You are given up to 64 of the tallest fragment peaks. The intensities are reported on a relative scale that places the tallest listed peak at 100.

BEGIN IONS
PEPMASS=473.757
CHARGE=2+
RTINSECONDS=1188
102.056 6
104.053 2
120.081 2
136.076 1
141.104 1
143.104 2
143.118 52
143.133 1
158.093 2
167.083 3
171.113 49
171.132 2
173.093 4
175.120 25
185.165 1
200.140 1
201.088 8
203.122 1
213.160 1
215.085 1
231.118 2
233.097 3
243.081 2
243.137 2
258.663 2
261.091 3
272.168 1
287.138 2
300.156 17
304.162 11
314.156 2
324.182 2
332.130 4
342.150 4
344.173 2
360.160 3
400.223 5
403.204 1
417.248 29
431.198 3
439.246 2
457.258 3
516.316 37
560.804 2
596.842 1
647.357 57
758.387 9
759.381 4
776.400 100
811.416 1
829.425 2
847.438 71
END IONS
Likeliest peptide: VAEMVLER - secure
PTMs: none
Formula: C40H71N11O13S
Matched intensity: 95%
Backbone bonds with an ion: 7 of 7
Observed mass: 945.499 Da
Order not shown by the fragments: none
Fragment matches: 102.056 [immonium E]; 104.053 [immonium M]; 143.118 [a2]; 158.093 [y1-NH3]; 171.113 [b2]; 173.093 [internal AE-CO]; 175.120 [y1]; 185.165 [internal VL-CO]; 201.088 [internal AE]; 203.122 [internal MV-CO]; 213.160 [internal VL]; 231.118 [internal MV]; 233.097 [internal EM-CO]; 243.081 [internal EM-H2O]; 243.137 [internal LE]; 258.663 [y4 2+]; 261.091 [internal EM]; 287.138 [y2-NH3]; 300.156 [b3]; 304.162 [y2]; 324.182 [y5 2+]; 332.130 [internal AEM]; 342.150 [internal EMV-H2O]; 360.160 [internal EMV]; 400.223 [y3-NH3]; 403.204 [a4]; 417.248 [y3]; 431.198 [b4]; 516.316 [y4]; 647.357 [y5]; 758.387 [y6-H2O]; 759.381 [y6-NH3]; 776.400 [y6]; 829.425 [y7-H2O]; 847.438 [y7]

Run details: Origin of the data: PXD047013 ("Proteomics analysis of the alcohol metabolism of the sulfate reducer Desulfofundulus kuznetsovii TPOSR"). In terms of species, the sample is from Desulfofundulus sp. TPOSR. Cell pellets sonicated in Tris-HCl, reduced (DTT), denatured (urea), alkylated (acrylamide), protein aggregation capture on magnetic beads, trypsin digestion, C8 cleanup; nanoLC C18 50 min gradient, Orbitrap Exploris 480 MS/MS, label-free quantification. The digesting enzyme was trypsin. The instrument was Orbitrap Exploris 480, and the fragmentation method was HCD.